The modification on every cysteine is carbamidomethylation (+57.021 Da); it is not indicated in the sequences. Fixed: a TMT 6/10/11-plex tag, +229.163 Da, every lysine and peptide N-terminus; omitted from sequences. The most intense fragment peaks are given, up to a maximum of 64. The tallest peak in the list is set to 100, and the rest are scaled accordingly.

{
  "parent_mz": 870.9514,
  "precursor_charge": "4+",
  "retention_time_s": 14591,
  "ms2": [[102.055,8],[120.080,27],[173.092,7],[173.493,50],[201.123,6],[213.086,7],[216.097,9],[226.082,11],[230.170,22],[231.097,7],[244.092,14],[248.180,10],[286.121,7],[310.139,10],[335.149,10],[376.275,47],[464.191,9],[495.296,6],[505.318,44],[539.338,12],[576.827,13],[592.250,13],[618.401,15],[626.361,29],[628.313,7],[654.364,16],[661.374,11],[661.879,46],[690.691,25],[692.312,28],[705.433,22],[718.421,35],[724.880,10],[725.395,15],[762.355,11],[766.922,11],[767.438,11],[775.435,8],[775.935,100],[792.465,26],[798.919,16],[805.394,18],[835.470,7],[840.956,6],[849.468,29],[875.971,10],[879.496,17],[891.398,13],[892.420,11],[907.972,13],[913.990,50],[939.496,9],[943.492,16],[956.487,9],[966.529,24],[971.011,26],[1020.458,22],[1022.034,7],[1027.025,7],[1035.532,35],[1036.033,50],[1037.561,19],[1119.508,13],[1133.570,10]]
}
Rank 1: EKLCYVALDFENEMATAASSSSLEK
Confidence: near certain, 99%
Formula: C143[13C]12H249N32[15N]3O50S2; Calculated monoisotopic mass: 3479.7773 Da; Share of listed intensity explained: 63%; Bond coverage: 18 of 24; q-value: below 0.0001
Explained peaks: 775.94: b9^2; 1036.03: b13^2+i; 913.99: b11^2; 376.28: y1; 661.88: b7^2; 505.32: y2; 718.42: b8^2; 1035.53: b13^2; 849.47: b10^2; 626.36: b6^2; 120.08: Imm-F; 971.01: b12^2; 792.47: y5; 966.53: y7; 230.17: tag ion; 705.43: y4; 1037.56: y8; 879.50: y6; 618.40: y3; 244.09: internal-EN; 576.83: b5^2; 226.08: internal-EN-H2O; 766.92: b9-H2O^2; 216.10: internal-EN-CO; 775.44: y5-NH3; 102.06: Imm-E; 1027.03: b13-NH3^2; 173.09: internal-AT; 495.30: b4^2; 840.96: b10-NH3^2; 201.12: internal-SL

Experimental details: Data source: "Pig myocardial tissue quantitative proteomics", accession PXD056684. Species sampled: Sus scrofa domesticus. Sample details: strain: Large White; material: myocardial tissue. Digested with trypsin. Which instrument and fragmentation? Orbitrap Fusion and HCD.